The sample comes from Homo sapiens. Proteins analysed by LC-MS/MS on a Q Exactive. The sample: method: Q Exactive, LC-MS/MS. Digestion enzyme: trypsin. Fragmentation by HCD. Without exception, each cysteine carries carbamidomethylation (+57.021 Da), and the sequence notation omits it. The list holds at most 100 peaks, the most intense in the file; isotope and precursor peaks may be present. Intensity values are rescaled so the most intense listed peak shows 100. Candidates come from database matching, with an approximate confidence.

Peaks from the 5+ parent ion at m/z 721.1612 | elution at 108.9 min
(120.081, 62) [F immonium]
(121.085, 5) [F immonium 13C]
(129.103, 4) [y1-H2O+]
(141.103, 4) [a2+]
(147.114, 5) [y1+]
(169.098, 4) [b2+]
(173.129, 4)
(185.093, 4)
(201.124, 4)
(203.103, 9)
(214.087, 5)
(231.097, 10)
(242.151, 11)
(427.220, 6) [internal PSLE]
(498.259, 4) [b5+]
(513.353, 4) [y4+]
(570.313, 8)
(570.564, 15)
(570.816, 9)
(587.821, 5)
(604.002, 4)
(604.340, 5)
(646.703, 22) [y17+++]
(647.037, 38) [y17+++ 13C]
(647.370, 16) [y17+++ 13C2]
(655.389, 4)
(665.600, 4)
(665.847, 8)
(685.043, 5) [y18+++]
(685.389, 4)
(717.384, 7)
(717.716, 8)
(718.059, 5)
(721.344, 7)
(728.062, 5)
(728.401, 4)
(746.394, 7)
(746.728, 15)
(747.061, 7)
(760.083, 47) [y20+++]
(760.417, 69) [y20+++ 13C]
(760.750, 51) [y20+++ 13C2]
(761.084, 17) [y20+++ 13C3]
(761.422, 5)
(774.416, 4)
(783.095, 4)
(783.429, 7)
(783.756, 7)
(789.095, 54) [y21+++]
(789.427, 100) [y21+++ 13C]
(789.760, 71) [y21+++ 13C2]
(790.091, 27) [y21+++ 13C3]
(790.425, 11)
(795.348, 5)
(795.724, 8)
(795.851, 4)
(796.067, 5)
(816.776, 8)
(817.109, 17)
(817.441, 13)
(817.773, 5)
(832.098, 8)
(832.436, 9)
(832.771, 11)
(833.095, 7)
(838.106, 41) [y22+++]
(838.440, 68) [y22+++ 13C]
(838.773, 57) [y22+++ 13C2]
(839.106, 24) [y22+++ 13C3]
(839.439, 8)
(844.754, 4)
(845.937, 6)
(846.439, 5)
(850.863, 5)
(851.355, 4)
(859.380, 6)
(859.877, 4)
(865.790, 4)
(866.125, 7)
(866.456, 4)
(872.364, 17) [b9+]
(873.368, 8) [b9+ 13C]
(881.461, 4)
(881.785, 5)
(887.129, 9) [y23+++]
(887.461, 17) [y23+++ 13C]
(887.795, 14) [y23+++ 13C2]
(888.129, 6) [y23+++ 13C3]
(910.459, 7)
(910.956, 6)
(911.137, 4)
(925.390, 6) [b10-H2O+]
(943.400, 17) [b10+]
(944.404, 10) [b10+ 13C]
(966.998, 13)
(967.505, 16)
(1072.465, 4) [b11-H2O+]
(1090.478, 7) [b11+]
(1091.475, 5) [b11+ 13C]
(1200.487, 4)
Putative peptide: APSLEDGSDAFM(ox)SPQDVRGTSENLPERSVPLRK, 98%
Precursor error: +6.0 ppm; Source protein: Large neutral amino acids transporter small subunit 3 (SLC43A1, O75387); Location: 265-297; Observed mass: 3600.770 Da